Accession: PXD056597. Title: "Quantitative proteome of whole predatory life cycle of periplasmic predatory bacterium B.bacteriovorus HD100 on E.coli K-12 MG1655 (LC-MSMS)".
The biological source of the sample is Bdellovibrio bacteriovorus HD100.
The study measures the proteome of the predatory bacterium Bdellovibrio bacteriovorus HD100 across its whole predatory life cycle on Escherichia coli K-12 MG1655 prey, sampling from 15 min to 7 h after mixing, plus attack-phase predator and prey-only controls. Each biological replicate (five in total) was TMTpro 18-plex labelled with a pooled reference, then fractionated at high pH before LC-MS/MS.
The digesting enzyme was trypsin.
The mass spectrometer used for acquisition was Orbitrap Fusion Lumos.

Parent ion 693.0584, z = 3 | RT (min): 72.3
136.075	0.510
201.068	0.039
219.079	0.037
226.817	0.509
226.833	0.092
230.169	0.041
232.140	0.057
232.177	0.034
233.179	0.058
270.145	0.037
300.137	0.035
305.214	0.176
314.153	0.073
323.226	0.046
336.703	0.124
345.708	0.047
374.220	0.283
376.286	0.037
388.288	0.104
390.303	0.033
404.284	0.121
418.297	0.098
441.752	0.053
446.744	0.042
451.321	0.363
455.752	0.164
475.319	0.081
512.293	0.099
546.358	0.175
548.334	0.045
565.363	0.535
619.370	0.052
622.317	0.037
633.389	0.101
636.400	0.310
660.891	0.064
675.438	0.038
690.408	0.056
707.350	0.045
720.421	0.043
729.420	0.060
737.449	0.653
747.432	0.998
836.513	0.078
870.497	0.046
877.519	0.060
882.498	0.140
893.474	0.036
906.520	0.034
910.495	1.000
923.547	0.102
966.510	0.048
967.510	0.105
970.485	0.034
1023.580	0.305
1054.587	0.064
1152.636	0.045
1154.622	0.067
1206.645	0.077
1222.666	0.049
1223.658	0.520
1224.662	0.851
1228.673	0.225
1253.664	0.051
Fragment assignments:
ion	m/z
immonium Y	136.075
int MS-18	201.068
int MS	219.079
tag ion	305.214
a1	376.286
b1	404.284
y1	451.321
b2	475.319
b3	546.358
y2-17	548.334
y2	565.363
y3-17	619.370
b4	633.389
y3	636.400
b5	690.408
y4-17	720.421
b6-18	729.420
y4	737.449
b6	747.432
y5	836.513
a7	882.498
y6-17	906.520
b7	910.495
y6	923.547
b8	1023.580
y7	1054.587
b9	1154.622
Match: [TMTpro]-VAASGGYLMSVTANK[TMTpro]
Chance of being right: 99%
Competing matches: none found
Elemental formula: C79[13C]14H155N19[15N]4O27S | Calculated mass: 2076.1535 Da | Precursor mass error: -0.0 ppm | Intensity explained: 59% | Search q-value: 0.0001 | Source protein: SohB protein, peptidase U7 family (sohB, Q6ML34) | Location: 164-178 | Taxon: Bdellovibrio bacteriovorus | Observed mass: 2076.153 Da